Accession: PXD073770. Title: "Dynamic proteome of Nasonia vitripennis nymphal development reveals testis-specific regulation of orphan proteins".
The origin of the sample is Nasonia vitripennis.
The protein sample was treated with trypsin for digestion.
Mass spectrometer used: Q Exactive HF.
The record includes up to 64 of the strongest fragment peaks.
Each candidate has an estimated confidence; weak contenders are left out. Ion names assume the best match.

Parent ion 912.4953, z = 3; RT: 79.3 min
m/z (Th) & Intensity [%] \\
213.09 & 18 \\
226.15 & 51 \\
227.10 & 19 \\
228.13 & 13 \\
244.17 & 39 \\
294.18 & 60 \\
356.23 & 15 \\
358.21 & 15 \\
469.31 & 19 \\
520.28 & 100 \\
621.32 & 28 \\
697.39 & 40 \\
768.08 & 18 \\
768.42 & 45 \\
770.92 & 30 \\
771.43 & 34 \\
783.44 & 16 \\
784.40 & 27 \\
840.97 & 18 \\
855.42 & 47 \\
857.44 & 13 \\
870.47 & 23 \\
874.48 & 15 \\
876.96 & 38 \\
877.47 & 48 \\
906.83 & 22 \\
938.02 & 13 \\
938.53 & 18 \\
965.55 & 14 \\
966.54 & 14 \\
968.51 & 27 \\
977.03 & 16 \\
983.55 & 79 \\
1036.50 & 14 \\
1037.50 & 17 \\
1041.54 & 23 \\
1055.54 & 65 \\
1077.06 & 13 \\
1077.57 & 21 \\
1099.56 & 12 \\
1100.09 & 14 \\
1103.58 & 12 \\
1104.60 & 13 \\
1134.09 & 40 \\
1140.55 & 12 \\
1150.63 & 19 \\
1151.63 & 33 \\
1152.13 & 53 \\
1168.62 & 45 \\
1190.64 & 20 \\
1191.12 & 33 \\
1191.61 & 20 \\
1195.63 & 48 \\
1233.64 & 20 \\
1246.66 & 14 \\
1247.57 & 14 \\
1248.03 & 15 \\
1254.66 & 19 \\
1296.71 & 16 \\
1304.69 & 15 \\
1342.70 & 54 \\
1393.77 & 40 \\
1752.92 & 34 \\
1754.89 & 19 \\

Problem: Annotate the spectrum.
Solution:
294.18 → y2
520.28 → y4
621.32 → y5
855.42 → y7
968.51 → y8
1055.54 → y9
1168.62 → y10
1296.71 → y11
1393.77 → y12
697.39 → y12++
770.92 → y13++
1752.92 → y15
876.96 → y15++
977.03 → y17++
1041.54 → y18++
1077.06 → y19++
1134.09 → y20++
1254.66 → y22++
356.23 → b3
469.31 → b4
783.44 → b7
870.47 → b8
983.55 → b9
1195.63 → b11
1342.70 → b12
840.97 → b15++
226.15 → b4-H2O++
1100.09 → b20-NH3++
906.83 → prec-NH3+++
213.09 → int PD
227.10 → int PE
228.13 → int VQ
771.43 → y13++ 13C
877.47 → y15++ 13C
1077.57 → y19++ 13C

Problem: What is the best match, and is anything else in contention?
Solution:
1. KVQINAESLPDFPKLSIAYTPEFK: 99%

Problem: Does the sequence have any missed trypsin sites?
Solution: Yes; the enzyme missed 2, after K1 and K14.

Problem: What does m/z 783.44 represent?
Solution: Peak m/z 783.44 -> b7: the first 7 residues (KVQINAE), charge 1+.

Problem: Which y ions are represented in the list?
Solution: y2, y4, y5, y7, y8, y9, y10, y11, y12, y13, y15, y17, y18, y19, y20 and y22.

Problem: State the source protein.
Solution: Uncharacterized protein (A0A7M7Q3P4), residues 1126 to 1149.